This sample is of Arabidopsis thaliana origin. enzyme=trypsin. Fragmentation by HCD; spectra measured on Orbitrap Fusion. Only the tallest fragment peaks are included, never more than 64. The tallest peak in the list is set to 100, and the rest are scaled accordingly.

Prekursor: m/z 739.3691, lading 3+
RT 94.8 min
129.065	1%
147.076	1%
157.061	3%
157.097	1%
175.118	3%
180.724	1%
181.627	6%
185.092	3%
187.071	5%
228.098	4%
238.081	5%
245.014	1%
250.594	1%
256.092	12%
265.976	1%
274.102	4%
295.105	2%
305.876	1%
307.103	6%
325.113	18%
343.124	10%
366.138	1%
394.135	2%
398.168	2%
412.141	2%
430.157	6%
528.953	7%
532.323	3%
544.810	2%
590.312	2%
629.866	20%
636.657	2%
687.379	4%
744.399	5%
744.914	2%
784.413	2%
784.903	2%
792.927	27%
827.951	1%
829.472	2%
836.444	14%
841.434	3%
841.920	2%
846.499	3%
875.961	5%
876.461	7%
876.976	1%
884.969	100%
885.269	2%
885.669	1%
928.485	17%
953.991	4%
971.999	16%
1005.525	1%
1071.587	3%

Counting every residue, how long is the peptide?
A total of 21 residues.

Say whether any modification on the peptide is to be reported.
Yes, record acetylation on the N-terminus.

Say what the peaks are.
[(884.97, "y16++"), (792.93, "y14++"), (629.87, "y11++"), (928.49, "y17++"), (972.00, "y18++"), (836.44, "y15++"), (256.09, "b3-H2O+"), (343.12, "b4-H2O+"), (876.46, "y16-NH3++"), (430.16, "b5-H2O+"), (875.96, "y16-H2O++"), (744.40, "y13++"), (187.07, "b2+"), (274.10, "b3+"), (687.38, "y12++"), (175.12, "y1+"), (1071.59, "y9-NH3+"), (532.32, "y4+"), (185.09, "SP internal"), (846.50, "y7+"), (544.81, "y9++"), (829.47, "y7-NH3+"), (784.41, "y14-NH3++"), (398.17, "PNDA internal"), (157.10, "SP-CO internal")]

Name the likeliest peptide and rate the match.
  [+42.0106]-GSSSSPSPNDAVLESARPFLR (99%)

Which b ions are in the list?
b2 and b3.

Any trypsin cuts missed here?
The peptide contains none.

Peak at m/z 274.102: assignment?
m/z 274.102 is due to b3+, that is, the first 3 residues (GSS), charge 1+.